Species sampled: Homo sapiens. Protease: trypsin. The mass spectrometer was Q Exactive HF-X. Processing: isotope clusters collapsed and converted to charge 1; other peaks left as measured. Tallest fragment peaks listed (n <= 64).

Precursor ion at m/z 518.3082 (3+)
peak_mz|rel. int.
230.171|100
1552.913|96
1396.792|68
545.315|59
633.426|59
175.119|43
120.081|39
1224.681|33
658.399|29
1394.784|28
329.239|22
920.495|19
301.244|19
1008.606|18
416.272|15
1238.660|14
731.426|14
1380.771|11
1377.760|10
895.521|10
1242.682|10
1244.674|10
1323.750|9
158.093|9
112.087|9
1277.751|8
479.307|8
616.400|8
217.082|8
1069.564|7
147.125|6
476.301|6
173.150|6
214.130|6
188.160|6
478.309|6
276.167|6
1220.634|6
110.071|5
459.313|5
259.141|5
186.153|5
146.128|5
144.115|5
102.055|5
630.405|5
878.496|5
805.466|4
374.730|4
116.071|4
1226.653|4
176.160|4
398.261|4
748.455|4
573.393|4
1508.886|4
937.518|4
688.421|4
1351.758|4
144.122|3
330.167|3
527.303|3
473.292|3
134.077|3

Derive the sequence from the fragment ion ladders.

The precursor's neutral mass is 1551.903 Da, given m/z 518.3082 and charge 3+.

For the y series, read from the C-terminus and start from water plus a proton (19.018):
y1 175.119: +156.101 = R
y2 276.167: +101.048 = T
y3 633.426: +357.259 = K(+229.16)
y4 748.455: +115.029 = D
y5 895.521: +147.066 = F
y6 1008.606: +113.085 = L/I
y8 1224.681: +216.075 = a gap consistent with D + T, or E + S
The whole peptide (MH+) lies 328.23 above the last y ion, matching V with the terminal +229.16

b ions read from the N-terminal end; the starting point is a proton (1.007):
b1 329.239: +328.232 = V with the terminal +229.16
b2 416.272: +87.033 = S
b3 545.315: +129.043 = E
b4 658.399: +113.084 = L/I
b5 805.466: +147.067 = F
b6 920.495: +115.029 = D
b7 1277.751: +357.256 = K(+229.16)
Delta (MH+ - H2O - last b): 257.15 = a gap consistent with R + T

This spectrum was matched to (+229.16)-VSELFDK(+229.16)TR, which has a computed mass of 1551.903 Da. The ladders do not distinguish L from I.

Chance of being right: 0.99
Explained peaks: 230.171 (whole tag) | 1552.913 (precursor) | 545.315 (b3) | 633.426 (y3) | 175.119 (y1) | 120.081 (F immonium) | 1224.681 (y8) | 658.399 (b4) | 329.239 (b1) | 920.495 (b6) | 301.244 (a1) | 1008.606 (y6) | 416.272 (b2) | 731.426 (y4-17) | 895.521 (y5) | 158.093 (y1-17) | 112.087 (R-17 immonium) | 1277.751 (b7) | 616.400 (y3-17) | 217.082 (SE internal) | 276.167 (y2) | 459.313 (K(+229.16)T internal) | 259.141 (y2-17) | 102.055 (E immonium) | 630.405 (a4) | 878.496 (y5-17) | 805.466 (b5) | 374.730 (y4^2+) | 398.261 (b2-18) | 748.455 (y4) | 330.167 (SEL internal) | 527.303 (b3-18) | 473.292 (DK(+229.16) internal)